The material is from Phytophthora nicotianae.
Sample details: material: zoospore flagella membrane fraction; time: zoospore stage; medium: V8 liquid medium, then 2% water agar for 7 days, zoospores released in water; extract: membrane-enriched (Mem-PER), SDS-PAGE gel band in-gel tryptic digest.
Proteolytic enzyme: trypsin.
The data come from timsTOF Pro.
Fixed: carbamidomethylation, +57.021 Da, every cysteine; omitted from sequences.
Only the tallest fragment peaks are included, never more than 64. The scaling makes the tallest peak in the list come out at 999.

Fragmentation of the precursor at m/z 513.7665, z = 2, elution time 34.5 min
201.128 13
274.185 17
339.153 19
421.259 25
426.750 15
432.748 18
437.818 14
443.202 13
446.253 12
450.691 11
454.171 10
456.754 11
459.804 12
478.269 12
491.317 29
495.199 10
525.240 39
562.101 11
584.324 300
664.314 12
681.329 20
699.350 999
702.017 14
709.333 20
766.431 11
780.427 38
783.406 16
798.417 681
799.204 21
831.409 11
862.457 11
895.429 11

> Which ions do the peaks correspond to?
274.185 = y2 +VR, 421.259 = y3 +F, 584.324 = y4 +Y, 699.350 = y5 +D, 798.417 = y6 +V, 681.329 = y5-H2O, 201.128 = a2, 525.240 = internal-VDYF

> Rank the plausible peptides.
DLVDYFVR, probability 99%

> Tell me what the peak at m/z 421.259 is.
The ion y3 accounts for m/z 421.259: the last 3 residues (FVR), charge 1+.

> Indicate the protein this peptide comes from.
30S ribosomal protein S9 (L914_02126, W2LV74), residues 250 to 257; it is shared, with other genes numbering 2.